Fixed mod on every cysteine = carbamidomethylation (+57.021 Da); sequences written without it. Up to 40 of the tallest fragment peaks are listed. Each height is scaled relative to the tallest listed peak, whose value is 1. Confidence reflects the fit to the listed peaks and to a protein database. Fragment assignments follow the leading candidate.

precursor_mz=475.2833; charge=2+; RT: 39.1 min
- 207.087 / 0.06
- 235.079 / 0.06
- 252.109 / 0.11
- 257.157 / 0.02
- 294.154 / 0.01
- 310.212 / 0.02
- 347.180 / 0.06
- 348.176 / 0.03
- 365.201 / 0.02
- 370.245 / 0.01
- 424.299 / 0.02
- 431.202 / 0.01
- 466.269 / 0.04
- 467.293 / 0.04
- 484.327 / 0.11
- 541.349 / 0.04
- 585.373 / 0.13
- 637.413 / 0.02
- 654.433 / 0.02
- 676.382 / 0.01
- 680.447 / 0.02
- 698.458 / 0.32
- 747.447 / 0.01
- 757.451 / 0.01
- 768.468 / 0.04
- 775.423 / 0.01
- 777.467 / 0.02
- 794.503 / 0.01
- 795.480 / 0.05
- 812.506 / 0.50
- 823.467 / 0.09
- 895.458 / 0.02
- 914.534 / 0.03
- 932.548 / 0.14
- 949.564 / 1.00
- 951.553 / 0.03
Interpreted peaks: y4 (484.33) | y5 +T (585.37) | y6 +L (698.46) | y7 +N (812.51) | b2 +HN (252.11) | b3 +L (365.20) | b6 +TPL (676.38) | y3-NH3 (370.25) | y4-NH3 (467.29) | y6-H2O (680.45) | y7-H2O (794.50) | y7-NH3 (795.48) | b2-NH3 (235.08) | b3-H2O (347.18) | b7-H2O (757.45) | prec (949.56) | PLV internal (310.21)
Peptide call: HNLTPLVR
Confidence: high
Lower-ranked matches: none
Modifications: none
Formula: C42H72N14O11
Monoisotopic mass: 948.5505 Da
Share of listed intensity explained: 79%
Backbone bonds with an ion: 5 of 7
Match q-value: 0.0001
Order not fixed by the main ion series: P5-L6, V7-R8

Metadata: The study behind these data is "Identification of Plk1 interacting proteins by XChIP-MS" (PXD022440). Species of origin: Xenopus laevis. Recorded for this sample: material: chromatin immunoprecipitate from sperm nuclei replicated in egg extract; extract: formaldehyde cross-linked chromatin immunoprecipitation, in-gel tryptic digest. The proteins were cleaved with trypsin. Which instrument? TripleTOF 4600.